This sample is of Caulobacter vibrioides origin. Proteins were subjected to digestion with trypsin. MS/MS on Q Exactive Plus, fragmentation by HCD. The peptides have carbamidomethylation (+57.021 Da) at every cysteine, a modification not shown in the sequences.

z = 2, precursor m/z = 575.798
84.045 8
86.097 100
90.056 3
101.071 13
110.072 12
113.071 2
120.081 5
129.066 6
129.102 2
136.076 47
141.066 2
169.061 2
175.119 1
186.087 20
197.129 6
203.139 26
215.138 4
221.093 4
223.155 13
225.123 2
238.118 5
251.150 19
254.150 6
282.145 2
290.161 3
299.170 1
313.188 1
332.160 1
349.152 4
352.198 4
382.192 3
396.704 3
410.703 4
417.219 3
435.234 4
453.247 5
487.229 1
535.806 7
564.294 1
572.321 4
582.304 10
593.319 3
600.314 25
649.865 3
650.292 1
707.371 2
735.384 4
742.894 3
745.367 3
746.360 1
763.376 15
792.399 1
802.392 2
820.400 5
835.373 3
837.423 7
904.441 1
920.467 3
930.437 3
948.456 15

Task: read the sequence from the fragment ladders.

Precursor record: m/z 575.798 | charge 2+ | neutral mass 1149.581 Da.

b ladder, starting at 1.007 for a proton, read from the N-terminus:
b2 251.150: +250.143 = a gap consistent with H + L/I
b3 352.198: +101.048 = T
b4 453.247: +101.049 = T
b5 600.314: +147.067 = F
b6 763.376: +163.062 = Y
b7 820.400: +57.024 = G
b8 948.456: +128.056 = Q
From the final b ion to the whole peptide (MH+ minus water): 184.12 = a gap consistent with A + L/I

From these steps alone: <gap 250.143>TTFYGQ<gap 184.12>.

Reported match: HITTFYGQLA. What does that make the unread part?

The gap of 250.143 is HI, calculated 250.143.
The gap of 184.12 is LA, calculated 184.121.
The whole peptide comes to 1149.582 Da, against 1149.581 measured.

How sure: 0.99
Assignments: 86.097 imm. L/I, 136.076 imm. Y, 203.139 y2+, 600.314 b5+, 186.087 int. GQ, 251.150 b2+, 948.456 b8+, 763.376 b6+, 223.155 a2+, 101.071 imm. Q, 110.072 imm. H, 582.304 b5-H2O+, 84.045 imm. Q-NH3, 197.129 int. IT-H2O, 820.400 b7+, 120.081 imm. F, 453.247 b4+, 349.152 int. YGQ, 221.093 int. YG, 435.234 b4-H2O+, 572.321 a5+, 410.703 b7++, 352.198 b3+, 735.384 a6+, 215.138 int. IT, 920.467 a8+, 382.192 b6++, 745.367 b6-H2O+, 90.056 y1+, 802.392 b7-H2O+, 313.188 y3-H2O+, 299.170 int. GQL, 792.399 a7+